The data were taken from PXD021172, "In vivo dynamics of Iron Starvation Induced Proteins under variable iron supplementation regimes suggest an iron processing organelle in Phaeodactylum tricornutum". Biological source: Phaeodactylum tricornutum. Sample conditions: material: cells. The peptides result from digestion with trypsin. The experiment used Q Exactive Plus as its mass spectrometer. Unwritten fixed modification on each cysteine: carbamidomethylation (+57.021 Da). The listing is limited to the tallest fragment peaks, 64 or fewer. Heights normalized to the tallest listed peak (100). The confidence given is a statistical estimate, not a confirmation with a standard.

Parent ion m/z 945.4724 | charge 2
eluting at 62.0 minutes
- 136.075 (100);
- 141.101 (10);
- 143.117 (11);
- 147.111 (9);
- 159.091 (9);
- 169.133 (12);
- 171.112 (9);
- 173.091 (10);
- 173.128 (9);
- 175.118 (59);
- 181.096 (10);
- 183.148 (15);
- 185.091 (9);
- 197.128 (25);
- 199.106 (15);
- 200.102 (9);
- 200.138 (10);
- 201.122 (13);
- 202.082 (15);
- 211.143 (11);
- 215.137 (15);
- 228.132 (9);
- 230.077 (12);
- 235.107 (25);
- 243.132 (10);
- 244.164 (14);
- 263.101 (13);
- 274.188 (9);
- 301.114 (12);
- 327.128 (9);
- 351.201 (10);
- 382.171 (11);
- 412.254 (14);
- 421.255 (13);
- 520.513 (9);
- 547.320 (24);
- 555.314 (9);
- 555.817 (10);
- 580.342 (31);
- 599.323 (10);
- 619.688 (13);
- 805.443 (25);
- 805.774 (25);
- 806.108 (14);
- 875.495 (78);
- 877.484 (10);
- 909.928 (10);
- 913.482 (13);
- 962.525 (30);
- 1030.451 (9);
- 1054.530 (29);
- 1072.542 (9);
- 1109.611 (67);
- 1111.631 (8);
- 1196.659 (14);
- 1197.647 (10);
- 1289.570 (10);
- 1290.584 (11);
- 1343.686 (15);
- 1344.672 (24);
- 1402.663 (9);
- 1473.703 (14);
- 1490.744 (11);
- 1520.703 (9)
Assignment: SNPTFSFFSPPTPAPAPK
How sure: near certain
Modified residues: none
Precursor error: -3.0 ppm
From protein: Cathepsin propeptide inhibitor domain-containing protein (PTTT1_LOCUS478, A0A8J9SWT6)
Location: 404-421
Neutral mass: 1888.930 Da
Peak identities:
147.11  y1
202.08  b2
244.16  y2
382.17  b4-H2O
412.25  y4
580.34  y6
875.50  y9
962.53  y10
1343.69  y13